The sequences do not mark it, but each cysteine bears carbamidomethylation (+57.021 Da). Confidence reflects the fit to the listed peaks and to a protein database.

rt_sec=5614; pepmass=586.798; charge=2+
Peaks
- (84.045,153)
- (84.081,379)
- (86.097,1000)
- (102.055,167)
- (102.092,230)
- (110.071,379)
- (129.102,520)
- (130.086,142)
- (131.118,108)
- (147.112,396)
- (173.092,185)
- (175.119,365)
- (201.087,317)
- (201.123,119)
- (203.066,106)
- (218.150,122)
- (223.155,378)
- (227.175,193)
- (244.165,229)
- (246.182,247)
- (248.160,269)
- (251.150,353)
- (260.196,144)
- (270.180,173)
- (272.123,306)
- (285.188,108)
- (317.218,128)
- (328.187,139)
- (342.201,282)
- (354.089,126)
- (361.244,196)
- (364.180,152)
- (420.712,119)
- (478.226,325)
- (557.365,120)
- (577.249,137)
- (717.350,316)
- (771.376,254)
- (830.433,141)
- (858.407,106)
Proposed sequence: AEAALGNAAADAK (prob. 99%)
Mods: none | Elemental formula: C48H81N15O19 | Backbone bonds with an ion: 6 of 12 | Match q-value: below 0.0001 | From protein: Laminin subunit gamma-1 (lamc1, Q1LVF0)
What each peak is:
- imm. E-18, 84.045
- imm. K-17, 84.081
- imm. L/I, 86.097
- imm. E, 102.055
- y1-18, 129.102
- y1-17, 130.086
- y1, 147.112
- a2, 173.092
- b2, 201.087
- y2-17, 201.123
- y2, 218.150
- b3, 272.123
- y8, 717.350
- y9, 830.433

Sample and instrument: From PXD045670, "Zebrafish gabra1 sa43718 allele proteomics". The sample analysed here came from Danio rerio. Sample conditions: material: whole brain homogenate. Proteins were cut into peptides with trypsin. The spectra were recorded on Q Exactive.